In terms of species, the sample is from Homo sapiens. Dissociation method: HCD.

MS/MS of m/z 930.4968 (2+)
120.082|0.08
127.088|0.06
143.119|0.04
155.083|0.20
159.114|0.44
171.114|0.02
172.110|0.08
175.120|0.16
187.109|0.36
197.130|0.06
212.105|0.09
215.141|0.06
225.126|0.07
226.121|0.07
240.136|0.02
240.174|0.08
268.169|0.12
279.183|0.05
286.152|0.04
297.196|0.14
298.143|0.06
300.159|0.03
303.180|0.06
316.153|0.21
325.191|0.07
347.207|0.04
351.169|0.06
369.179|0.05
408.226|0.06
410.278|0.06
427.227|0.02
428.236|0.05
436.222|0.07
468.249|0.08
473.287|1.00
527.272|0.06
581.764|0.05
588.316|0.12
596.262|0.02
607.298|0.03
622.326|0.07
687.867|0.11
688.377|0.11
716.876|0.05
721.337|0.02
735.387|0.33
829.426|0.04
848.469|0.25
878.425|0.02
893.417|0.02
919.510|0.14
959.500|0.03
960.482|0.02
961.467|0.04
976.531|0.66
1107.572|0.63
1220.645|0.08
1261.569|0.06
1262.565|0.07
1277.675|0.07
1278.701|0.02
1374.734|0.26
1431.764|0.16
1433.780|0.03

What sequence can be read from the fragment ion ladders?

In neutral form, the 2+ precursor at m/z 930.4968 has a mass of 1858.979 Da.

y series, reading in from the C-terminus, initial value water plus a proton (19.018):
y1 175.120: +156.102 = R
y2 303.180: +128.060 = Q
y4 473.287: +170.107 = a gap that could be A + V, or G + L/I
y5 588.316: +115.029 = D
y6 735.387: +147.071 = F
y7 848.469: +113.082 = L/I
y8 919.510: +71.041 = A
y9 976.531: +57.021 = G
y10 1107.572: +131.041 = M
y11 1220.645: +113.073 = L/I
y12 1277.675: +57.030 = G
y13 1374.734: +97.059 = P
y14 1431.764: +57.030 = G
From the final y ion to the full peptide (MH+): 428.22 = a gap (residues unknown)

Stepping through the b ions from the N-terminus, beginning from a proton (1.007):
b2 187.109: +186.102 = a gap that could be S + V
b3 316.153: +129.044 = E

Across the two ladders, b 316.153 to the complement of y 1431.764: 113.08 = L/I

Combined: <gap 186.102>ELGPGLMGALFD<gap 170.107>QR. These steps give only the mass of each gap. L is written for L/I.

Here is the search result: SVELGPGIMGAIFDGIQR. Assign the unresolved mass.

186.102 = SV (calculated 186.100)
170.107 = GI (calculated 170.106)
Its calculated mass is 1858.961 Da, and the precursor gives 1858.979.

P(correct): 99%
Fragment matches: 120.082 immonium F, 127.088 int. GP-CO, 143.119 int. LG-CO, 155.083 int. GP, 159.114 a2, 171.114 int. LG, 175.120 y1, 187.109 b2, 212.105 int. GPG, 268.169 int. LGP, 286.152 y2-NH3, 298.143 b3-H2O, 300.159 int. ELG, 303.180 y2, 316.153 b3, 325.191 int. LGPG, 468.249 b5-H2O, 473.287 y4, 527.272 int. PGIMGA, 588.316 y5, 622.326 b7-H2O, 687.867 y13^2, 735.387 y6, 848.469 y7, 919.510 y8, 959.500 y9-NH3, 976.531 y9, 1107.572 y10, 1220.645 y11, 1277.675 y12, 1374.734 y13, 1431.764 y14